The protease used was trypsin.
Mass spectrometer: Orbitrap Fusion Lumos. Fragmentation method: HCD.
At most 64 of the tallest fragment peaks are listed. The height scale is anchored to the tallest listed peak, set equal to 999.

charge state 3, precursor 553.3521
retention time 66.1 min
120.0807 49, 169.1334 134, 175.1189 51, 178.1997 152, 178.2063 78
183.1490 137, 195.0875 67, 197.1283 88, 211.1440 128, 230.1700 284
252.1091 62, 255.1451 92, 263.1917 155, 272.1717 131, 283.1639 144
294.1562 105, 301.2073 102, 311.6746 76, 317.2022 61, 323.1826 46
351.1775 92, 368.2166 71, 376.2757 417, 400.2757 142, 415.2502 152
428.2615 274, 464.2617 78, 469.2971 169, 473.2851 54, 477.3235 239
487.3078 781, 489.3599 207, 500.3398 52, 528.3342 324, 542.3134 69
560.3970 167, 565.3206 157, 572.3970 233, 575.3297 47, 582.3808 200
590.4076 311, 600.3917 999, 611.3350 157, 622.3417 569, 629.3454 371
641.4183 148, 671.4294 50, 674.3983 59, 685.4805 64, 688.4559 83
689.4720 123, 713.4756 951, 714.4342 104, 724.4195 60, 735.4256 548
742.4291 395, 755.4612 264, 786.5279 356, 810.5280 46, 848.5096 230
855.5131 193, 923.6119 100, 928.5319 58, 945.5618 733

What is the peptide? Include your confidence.
[TMT6plex]-AVSILPLLGHGVPR
Reliability: probable, 90%

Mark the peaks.
169.13 → int VP-CO
175.12 → y1
183.15 → int LP-CO
195.09 → int GH
197.13 → int VP
211.14 → int LP
230.17 → intact tag
252.11 → int GHG
255.15 → y2-NH3
272.17 → y2
283.16 → y5(2+)
294.16 → int HGV
301.21 → b1
311.67 → y6(2+)
351.18 → int GHGV
368.22 → y7(2+)
400.28 → b2
428.26 → y4
469.30 → b3-H2O
473.29 → y9(2+)
487.31 → b3
565.32 → y5
572.40 → a4
575.33 → int PLLGHG
582.38 → b4-H2O
600.39 → b4
622.34 → y6
685.48 → a5
713.48 → b5
735.43 → y7
810.53 → b6
848.51 → y8
923.61 → b7
928.53 → y9-NH3
945.56 → y9

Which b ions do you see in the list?
b1, b2, b3, b4, b5, b6 and b7.

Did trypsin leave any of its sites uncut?
None were missed.

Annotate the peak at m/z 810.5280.
That peak, m/z 810.5280, is b6: the first 6 residues (AVSILP), charge 1+.

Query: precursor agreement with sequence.
Compared with the calculated m/z (553.3487), the error amounts to +6.2 ppm.